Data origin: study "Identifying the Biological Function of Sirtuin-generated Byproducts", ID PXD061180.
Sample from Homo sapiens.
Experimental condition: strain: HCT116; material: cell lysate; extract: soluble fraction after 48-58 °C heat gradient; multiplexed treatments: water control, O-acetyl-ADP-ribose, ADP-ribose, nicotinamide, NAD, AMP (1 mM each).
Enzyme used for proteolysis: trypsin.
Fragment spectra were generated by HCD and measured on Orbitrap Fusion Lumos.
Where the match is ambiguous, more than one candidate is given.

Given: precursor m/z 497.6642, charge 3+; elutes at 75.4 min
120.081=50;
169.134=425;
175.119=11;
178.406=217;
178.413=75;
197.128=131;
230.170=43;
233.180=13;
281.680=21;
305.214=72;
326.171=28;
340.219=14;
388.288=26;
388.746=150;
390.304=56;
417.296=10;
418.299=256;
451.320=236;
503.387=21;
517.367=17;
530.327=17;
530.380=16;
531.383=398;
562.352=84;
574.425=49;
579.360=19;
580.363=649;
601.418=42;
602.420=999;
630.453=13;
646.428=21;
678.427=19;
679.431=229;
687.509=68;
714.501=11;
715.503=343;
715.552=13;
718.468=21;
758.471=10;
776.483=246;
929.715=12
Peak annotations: 451.320 [y1], 580.363 [y2], 679.431 [y3], 340.219 [y3²⁺], 776.483 [y4], 388.746 [y4²⁺], 418.299 [b1], 531.383 [b2], 602.420 [b3], 715.503 [b4], 562.352 [y2-H2O], 281.680 [y2-H2O²⁺], 758.471 [y4-H2O], 390.304 [a1], 503.387 [a2], 574.425 [a3], 687.509 [a4], 169.134 [int PV-CO], 197.128 [int PV], 326.171 [int PVE], 305.214 [tag ion]
Candidate: (+304.21)-LLAIPVEK(+304.21)
Estimated confidence: 0.99
PTMs: a TMTpro tag on the N-terminus and a TMTpro tag on K8
Molecular formula: C58[13C]14H125N11[15N]4O17
Precursor error: -1.4 ppm
Backbone bonds with an ion: 7 of 7
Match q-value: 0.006
Source protein: WD repeat and HMG-box DNA-binding protein 1 (WDHD1, O75717)
Taxon: Homo sapiens